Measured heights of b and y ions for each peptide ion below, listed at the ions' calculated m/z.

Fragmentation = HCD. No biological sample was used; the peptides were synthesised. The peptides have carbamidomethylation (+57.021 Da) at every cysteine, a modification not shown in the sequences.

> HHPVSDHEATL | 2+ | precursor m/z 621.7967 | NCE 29
275.125 100 b2
470.207 33 b8 2+
505.726 46 b9 2+
553.267 28 y10 2+
556.249 11 b10 2+
968.468 94 y9

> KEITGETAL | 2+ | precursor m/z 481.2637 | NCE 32
132.102 100 y1
203.139 38 y2
258.145 8 b2
304.187 4 y3
329.674 2 b6 2+
371.229 19 b3
380.198 5 b7 2+
472.277 18 b4
529.298 17 b5
591.298 1 y6
658.341 42 b6
759.388 54 b7
830.425 39 b8

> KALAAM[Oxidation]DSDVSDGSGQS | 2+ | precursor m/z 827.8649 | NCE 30
200.139 5 b2
234.108 39 y2
291.130 21 y3
313.223 21 b3
378.162 10 y4
384.261 30 b4
435.183 17 y5
455.298 27 b5
460.213 8 b9 2+
509.747 7 b10 2+
550.210 16 y6
553.263 8 b11 2+
602.333 21 b6
610.777 13 b12 2+
637.242 33 y7
639.288 26 b13 2+
682.804 18 b14 2+
711.314 13 b15 2+
717.360 18 b7
736.311 6 y8
775.344 10 b16 2+
804.392 14 b8
919.419 50 b9
1018.487 100 b10
1105.519 40 b11
1220.546 39 b12
1277.568 18 b13
1364.600 20 b14
1421.621 9 b15

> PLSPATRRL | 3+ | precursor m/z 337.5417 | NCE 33
211.144 4 b2
222.656 1 y3 2+
273.180 1 y4 2+
288.203 3 y2
298.176 2 b3
308.698 1 y5 2+
357.224 28 y6 2+
362.211 1 b7 2+
395.229 1 b4
400.741 100 y7 2+
440.262 1 b8 2+
457.283 49 y8 2+
545.352 1 y4
567.314 1 b6
616.389 1 y5
713.442 5 y6
800.474 2 y7